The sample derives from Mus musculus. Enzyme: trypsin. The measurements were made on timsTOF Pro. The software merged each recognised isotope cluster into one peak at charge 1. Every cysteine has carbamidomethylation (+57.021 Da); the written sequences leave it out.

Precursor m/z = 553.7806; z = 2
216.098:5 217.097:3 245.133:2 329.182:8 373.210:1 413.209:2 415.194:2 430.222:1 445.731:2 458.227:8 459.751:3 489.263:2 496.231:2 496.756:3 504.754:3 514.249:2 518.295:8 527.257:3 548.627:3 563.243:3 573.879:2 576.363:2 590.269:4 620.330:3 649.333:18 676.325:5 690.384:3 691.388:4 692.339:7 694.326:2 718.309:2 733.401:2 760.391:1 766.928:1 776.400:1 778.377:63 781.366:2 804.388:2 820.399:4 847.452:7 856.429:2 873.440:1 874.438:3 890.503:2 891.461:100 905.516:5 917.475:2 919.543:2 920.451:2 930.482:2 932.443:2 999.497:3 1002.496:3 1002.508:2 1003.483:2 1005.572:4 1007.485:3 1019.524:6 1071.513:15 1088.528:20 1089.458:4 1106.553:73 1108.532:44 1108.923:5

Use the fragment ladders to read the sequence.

The precursor ion (m/z 553.7806, charge 2+) has a neutral mass of 1105.547 Da.

From a start of water plus a proton (19.018), the y ions read from the C-terminal end:
y ion 518.295: +499.277 = a gap, left open
y ion 649.333: +131.038 = M
y ion 778.377: +129.044 = E
y ion 891.461: +113.084 = L/I
y ion 1019.524: +128.063 = Q
Remainder from the last y ion to MH+: 87.03 = S

b-ion ladder, read starting at the N-terminus, from a single proton (1.007):
b2 216.098: +215.091 = perhaps N + T, or Q + S (order unknown)
b3 329.182: +113.084 = L/I
b4 458.227: +129.045 = E
b6 718.309: +260.082 = perhaps E + M (order unknown)
b ion 932.443: +214.134 = perhaps L/I + T (order unknown)
Gap between the last b ion and the whole peptide (MH+, less water): 156.10 = R

The complement of y 518.295 lies 129.04 from b 718.309: E

Putting the steps together: SQLEME[gap 214.134]R. This is not a full sequence. Any L could be I.

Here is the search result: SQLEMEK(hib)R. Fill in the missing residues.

K(hib) weighs 214.132, for the gap of 214.134.
Whole peptide: calculated 1105.544 Da, measured 1105.547.

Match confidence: high
What each peak is: y3 518.30; y4 649.33; y5 778.38; y6 891.46; y7 1019.52; b2 216.10; b3 329.18; b4 458.23; b6 718.31; b7 932.44; y6-17 874.44; y7-17 1002.50; p 1106.55